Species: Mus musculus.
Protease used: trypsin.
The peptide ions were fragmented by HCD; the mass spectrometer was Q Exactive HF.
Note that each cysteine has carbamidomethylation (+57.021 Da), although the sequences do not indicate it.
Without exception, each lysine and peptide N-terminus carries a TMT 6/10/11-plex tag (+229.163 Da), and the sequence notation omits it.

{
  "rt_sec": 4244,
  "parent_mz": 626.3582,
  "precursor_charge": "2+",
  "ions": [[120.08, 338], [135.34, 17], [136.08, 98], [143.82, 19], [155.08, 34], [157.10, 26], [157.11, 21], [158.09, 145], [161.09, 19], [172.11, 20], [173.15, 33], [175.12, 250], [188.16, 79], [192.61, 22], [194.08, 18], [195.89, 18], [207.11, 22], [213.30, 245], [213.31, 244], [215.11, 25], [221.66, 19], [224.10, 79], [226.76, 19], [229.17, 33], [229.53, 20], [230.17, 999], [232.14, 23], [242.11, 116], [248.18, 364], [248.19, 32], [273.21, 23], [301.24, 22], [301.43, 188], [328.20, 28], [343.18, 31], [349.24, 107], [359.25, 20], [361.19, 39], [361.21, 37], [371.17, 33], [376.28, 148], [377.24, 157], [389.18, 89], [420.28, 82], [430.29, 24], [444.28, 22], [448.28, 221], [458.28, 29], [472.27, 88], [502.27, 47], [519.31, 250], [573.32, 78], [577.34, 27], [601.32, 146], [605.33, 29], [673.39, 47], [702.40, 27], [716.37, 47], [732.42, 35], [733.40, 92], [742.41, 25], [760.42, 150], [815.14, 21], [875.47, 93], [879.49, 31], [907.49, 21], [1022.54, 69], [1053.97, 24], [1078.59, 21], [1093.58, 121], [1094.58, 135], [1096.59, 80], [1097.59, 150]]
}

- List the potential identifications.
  {"FAAPGSFLGR": "99%"}

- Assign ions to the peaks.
  175.12 is y1 | 232.14 is y2 | 733.40 is y7 | 875.47 is y9 | 377.24 is b1 | 448.28 is b2 | 519.31 is b3 | 673.39 is b5 | 760.42 is b6 | 907.49 is b7 | 157.11 is y1-H2O | 158.09 is y1-NH3 | 215.11 is y2-NH3 | 328.20 is y3-NH3 | 716.37 is y7-NH3 | 742.41 is b6-H2O | 349.24 is a1 | 420.28 is a2 | 732.42 is a6 | 879.49 is a7 | 224.10 is int. PGS-H2O | 242.11 is int. PGS | 389.18 is int. PGSF | 502.27 is int. PGSFL | 120.08 is imm. F | 230.17 is intact tag

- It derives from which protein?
  SHC-transforming protein 2 (Shc2, Q8BMC3), residues 31 to 40.

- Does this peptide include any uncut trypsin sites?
  No site was missed.